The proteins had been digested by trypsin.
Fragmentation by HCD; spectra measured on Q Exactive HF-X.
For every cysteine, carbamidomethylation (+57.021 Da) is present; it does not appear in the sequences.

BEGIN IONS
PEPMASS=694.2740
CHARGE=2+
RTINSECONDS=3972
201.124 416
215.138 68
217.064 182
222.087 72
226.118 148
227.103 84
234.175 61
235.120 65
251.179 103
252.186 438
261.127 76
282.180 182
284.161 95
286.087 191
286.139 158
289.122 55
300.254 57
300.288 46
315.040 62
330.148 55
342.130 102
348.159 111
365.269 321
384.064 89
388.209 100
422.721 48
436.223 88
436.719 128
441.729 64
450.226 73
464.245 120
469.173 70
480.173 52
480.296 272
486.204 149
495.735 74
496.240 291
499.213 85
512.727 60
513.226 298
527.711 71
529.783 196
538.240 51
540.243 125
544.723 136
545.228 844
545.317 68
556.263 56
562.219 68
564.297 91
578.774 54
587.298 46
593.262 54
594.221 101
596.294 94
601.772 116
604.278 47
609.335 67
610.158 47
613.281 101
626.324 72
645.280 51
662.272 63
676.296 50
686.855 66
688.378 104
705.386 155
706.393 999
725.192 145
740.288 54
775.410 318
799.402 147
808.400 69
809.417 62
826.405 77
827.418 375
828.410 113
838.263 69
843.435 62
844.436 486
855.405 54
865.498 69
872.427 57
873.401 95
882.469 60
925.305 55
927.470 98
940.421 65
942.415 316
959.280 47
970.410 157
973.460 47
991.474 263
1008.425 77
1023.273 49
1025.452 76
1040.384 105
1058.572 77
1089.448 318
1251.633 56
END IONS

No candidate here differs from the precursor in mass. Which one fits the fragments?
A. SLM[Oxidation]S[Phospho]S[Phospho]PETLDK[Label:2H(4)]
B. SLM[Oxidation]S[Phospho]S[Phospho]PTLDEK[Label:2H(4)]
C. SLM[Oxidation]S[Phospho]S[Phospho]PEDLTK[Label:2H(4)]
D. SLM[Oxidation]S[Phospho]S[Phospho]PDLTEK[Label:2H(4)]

Candidate C. The b and y ions that match come to 8 for A, 7 for B, 11 for C and 7 for D.

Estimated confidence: almost certain, 99%
Fragment annotation: 201.124 (b2) | 234.175 (y2-H2O) | 252.186 (y2) | 284.161 (b3-CH4SO) | 330.148 (b3-H2O) | 342.130 (internal-PED) | 348.159 (b3) | 365.269 (y3) | 388.209 (y7-H3PO4 2+) | 480.296 (y4) | 545.228 (y9-H3PO4 2+) | 556.263 (internal-PEDLT) | 562.219 (y9-CH4SO 2+) | 594.221 (y9 2+) | 601.772 (y10-H3PO4 2+) | 609.335 (y5) | 645.280 (prec-H3PO4 2+) | 662.272 (prec-CH4SO 2+) | 688.378 (y6-H2O) | 706.393 (y6) | 775.410 (y7-H3PO4) | 873.401 (y7) | 925.305 (b8-H3PO4) | 942.415 (y8-H3PO4) | 959.280 (b8-CH4SO) | 1023.273 (b8) | 1040.384 (y8) | 1089.448 (y9-H3PO4)